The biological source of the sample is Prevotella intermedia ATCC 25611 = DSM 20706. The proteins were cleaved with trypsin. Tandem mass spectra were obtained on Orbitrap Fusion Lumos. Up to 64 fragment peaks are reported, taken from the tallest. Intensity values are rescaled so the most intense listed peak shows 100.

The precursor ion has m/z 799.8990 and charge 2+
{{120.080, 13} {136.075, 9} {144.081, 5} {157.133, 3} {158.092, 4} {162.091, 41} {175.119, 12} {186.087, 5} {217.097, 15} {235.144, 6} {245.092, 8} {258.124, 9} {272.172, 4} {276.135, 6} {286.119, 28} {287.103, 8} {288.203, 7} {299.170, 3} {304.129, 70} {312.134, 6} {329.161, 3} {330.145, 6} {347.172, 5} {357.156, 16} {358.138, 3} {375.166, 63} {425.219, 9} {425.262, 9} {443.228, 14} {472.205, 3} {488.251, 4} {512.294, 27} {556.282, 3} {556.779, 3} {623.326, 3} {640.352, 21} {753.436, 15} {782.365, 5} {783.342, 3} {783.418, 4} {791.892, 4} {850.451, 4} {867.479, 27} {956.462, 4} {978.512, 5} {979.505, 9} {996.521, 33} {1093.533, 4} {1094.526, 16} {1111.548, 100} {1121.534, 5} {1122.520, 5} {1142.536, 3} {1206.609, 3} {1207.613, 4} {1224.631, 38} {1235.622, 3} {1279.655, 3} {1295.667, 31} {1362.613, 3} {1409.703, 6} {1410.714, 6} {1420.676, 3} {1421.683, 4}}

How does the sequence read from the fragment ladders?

Precursor m/z 799.8990, charge 2+, neutral mass 1597.783 Da.

y ions: C-terminus first, starting mass water plus a proton (19.018):
y1 175.119: +156.101 = R
y2 288.203: +113.084 = L/I
y3 425.262: +137.059 = H
y4 512.294: +87.032 = S
y5 640.352: +128.058 = Q
y6 753.436: +113.084 = L/I
y7 867.479: +114.043 = N
y8 996.521: +129.042 = E
y9 1111.548: +115.027 = D
y10 1224.631: +113.083 = L/I
y11 1295.667: +71.036 = A
y12 1409.703: +114.036 = N
Delta mass, final y ion to intact peptide (MH+): 189.09 = F with the terminal +42.01

Beginning at a proton (1.007), read the b ions from the N-terminus:
b2 304.129: +303.122 = perhaps M(+15.99) + R (order unknown)
b3 375.166: +71.037 = A
b4 488.251: +113.085 = L/I

Peptide matched to the spectrum: (+42.01)-FNAIDENLQSHLR, computed mass 1597.785 Da. Telling L from I takes more than these masses.

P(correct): 0.85
Peak annotations: 120.08: Imm-F, 158.09: y1-17, 162.09: a1, 175.12: y1, 186.09: int(NA), 276.14: a2, 286.12: b2-18, 287.10: b2-17, 288.20: y2, 299.17: int(NAI), 304.13: b2, 347.17: a3, 357.16: b3-18, 358.14: b3-17, 375.17: b3, 425.26: y3, 472.21: int(IDEN), 488.25: b4, 512.29: y4, 556.28: y9^2+, 556.78: y9^2+ isotope, 623.33: y5-17, 640.35: y5, 753.44: y6, 850.45: y7-17, 867.48: y7, 978.51: y8-18, 996.52: y8, 1093.53: y9-18, 1094.53: y9-17, 1111.55: y9, 1207.61: y10-17, 1224.63: y10, 1295.67: y11, 1409.70: y12, 1410.71: y12 isotope